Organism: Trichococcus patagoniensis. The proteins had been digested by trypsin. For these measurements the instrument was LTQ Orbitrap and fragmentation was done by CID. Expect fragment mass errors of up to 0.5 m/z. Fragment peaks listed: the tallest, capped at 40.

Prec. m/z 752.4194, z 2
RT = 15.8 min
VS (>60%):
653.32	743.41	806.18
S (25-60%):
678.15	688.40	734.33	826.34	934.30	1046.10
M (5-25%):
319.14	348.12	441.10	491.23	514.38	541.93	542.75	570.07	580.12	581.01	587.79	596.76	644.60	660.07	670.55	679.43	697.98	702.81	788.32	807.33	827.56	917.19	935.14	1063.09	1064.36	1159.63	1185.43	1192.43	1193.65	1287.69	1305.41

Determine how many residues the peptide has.
Residues: 13.

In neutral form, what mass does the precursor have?
Using (m/z − 1.00728) × 2, the mass is 1502.824 Da.

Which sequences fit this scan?
  VVLEEKKPMMTAK - 99%

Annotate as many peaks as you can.
653.32 [y11(2+)] | 743.41 [prec-H2O(2+)] | 806.18 [y7] | 678.15 [y6] | 826.34 [b7] | 934.30 [y8] | 679.43 [b12(2+)] | 807.33 [y7 iso1] | 570.07 [b5] | 935.14 [y8 iso1] | 1305.41 [y11] | 702.81 [y12(2+)] | 917.19 [y8-NH3] | 1192.43 [y10] | 587.79 [y10-H2O(2+)] | 1185.43 [b10] | 441.10 [b4] | 596.76 [y10(2+)] | 319.14 [y3] | 660.07 [y6-H2O]

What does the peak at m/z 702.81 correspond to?
m/z 702.81, ion y12(2+), the last 12 residues (VLEEKKPMMTAK), charge 2+.

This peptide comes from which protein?
Aldehyde-alcohol dehydrogenase (C8U37_1337, A0A2T5I843), residues 6 to 18.

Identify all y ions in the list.
y3, y6, y7, y8, y10, y11 and y12.

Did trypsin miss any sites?
The enzyme failed to cut after K6, giving a count of 1.